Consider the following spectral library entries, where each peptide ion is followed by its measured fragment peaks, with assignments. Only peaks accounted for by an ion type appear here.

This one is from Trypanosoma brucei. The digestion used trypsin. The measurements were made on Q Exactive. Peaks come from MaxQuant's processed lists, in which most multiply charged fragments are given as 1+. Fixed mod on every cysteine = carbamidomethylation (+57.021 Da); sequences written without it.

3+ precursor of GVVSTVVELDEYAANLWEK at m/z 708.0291
102.055 9 "Imm-E"
129.103 62 "a2"
130.086 4 "y1-NH3"
136.076 100 "Imm-Y"
147.113 10 "y1"
157.097 17 "b2"
159.092 26 "Imm-W"
169.098 6 "int. VS-H2O"
173.129 4 "int. TV-CO"
183.114 7 "int. TV-H2O"
187.108 7 "int. VS"
199.145 4 "int. VV"
201.124 15 "int. TV"
207.113 6 "int. YA-CO"
229.119 10 "int. VE"
235.107 6 "int. YA"
245.077 4 "int. DE"
256.166 9 "b3"
358.162 4 "int. ELD"
426.238 6 "b5-H2O"
462.235 21 "y3"
575.323 4 "y4"
689.362 17 "y5"
760.396 39 "y6"
831.431 72 "y7"
994.489 9 "y8"
1123.536 6 "y9"
Confidence in the match: confident

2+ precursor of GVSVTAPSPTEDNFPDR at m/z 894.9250
120.081 2 "Imm-F"
129.103 14 "a2"
155.082 2 "int. TA-H2O"
157.097 4 "b2"
159.113 2 "int. VS-CO"
169.098 2 "int. AP"
173.092 1 "int. TA"
175.119 9 "y1"
185.093 4 "int. PS"
187.108 1 "int. VS"
201.123 2 "int. VT"
213.088 2 "int. PD"
226.119 10 "b3-H2O"
244.130 5 "b3"
270.145 5 "int. TAP"
288.155 2 "int. SVT"
290.146 1 "y2"
325.187 4 "b4-H2O"
387.199 7 "y3"
426.236 2 "b5-H2O"
444.245 1 "b5"
497.274 5 "b6-H2O"
515.284 1 "b6"
534.263 2 "y4"
648.313 13 "y5"
763.336 4 "y6"
892.374 1 "y7"
1090.483 13 "y9"
1177.524 1 "y10"
1256.540 2 "y11-H2O"
1274.567 100 "y11"
1345.590 7 "y12"
Confidence in the match: confident

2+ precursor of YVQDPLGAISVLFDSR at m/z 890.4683
101.072 46 "Imm-Q"
120.081 56 "Imm-F"
136.076 81 "Imm-Y"
175.119 26 "y1"
183.149 64 "int. PL-CO"
201.123 26 "int. IS"
211.144 79 "int. PL"
235.145 96 "a2"
244.093 64 "int. QD"
262.151 81 "y2"
263.139 21 "b2"
343.164 17 "int. VQD"
391.200 11 "b3"
506.223 11 "b4"
637.335 12 "y5"
823.435 13 "y7"
936.513 40 "y8"
1007.567 12 "y9"
1064.564 94 "y10"
1274.706 100 "y12"
Confidence in the match: confident

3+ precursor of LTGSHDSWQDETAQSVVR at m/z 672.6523
101.072 37 "Imm-Q"
102.056 19 "Imm-E"
110.072 32 "Imm-H"
158.093 9 "y1-NH3"
159.092 15 "Imm-W"
175.119 77 "y1"
187.144 35 "a2"
197.129 19 "b2-H2O"
215.139 25 "b2"
244.165 10 "a3"
274.187 17 "y2"
373.255 13 "y3"
442.700 7 "b8²⁺"
460.288 66 "y4"
570.335 14 "y5-H2O"
571.324 15 "y5-NH3"
588.349 78 "y5"
659.385 91 "y6"
698.314 11 "b7"
760.433 100 "y7"
856.397 20 "a8"
866.383 17 "b8-H2O"
884.392 37 "b8"
889.472 37 "y8"
986.484 15 "y9-H2O"
1004.505 72 "y9"
1012.445 23 "b9"
1127.479 38 "b10"
Confidence in the match: confident

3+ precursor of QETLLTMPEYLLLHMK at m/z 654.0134
101.071 12 "a1"
102.056 10 "Imm-E"
104.053 29 "Imm-M"
110.072 13 "Imm-H"
129.103 11 "y1-H2O"
130.086 7 "y1-NH3"
136.076 25 "Imm-Y"
147.113 10 "y1"
187.144 7 "int. TL-CO"
197.129 4 "int. TL-H2O"
199.108 11 "int. PE-CO"
199.181 7 "int. LL-CO"
215.139 9 "int. TL"
227.103 16 "int. PE"
227.175 3 "int. LL"
230.113 3 "a2"
240.097 6 "b2-H2O"
241.080 1 "b2-NH3"
258.108 7 "b2"
269.107 6 "int. HM"
278.154 6 "y2"
328.224 4 "int. TLL"
341.146 2 "b3-H2O"
342.127 9 "b3-NH3"
359.157 2 "b3"
364.235 2 "int. LLH"
390.164 6 "int. PEY"
415.214 20 "y3"
454.229 6 "b4-H2O"
455.216 3 "b4-NH3"
503.254 5 "int. PEYL"
528.296 16 "y4"
563.309 2 "y9-H2O²⁺"
567.315 9 "b5-H2O"
616.336 2 "int. PEYLL"
637.834 8 "y10²⁺"
641.382 18 "y5"
668.367 10 "b6-H2O"
686.372 1 "b6"
754.464 13 "y6"
799.396 8 "b7-H2O"
817.410 2 "b7"
917.534 14 "y7"
1025.492 3 "b9-H2O"
1046.566 8 "y8"
1143.627 100 "y9"
Confidence in the match: confident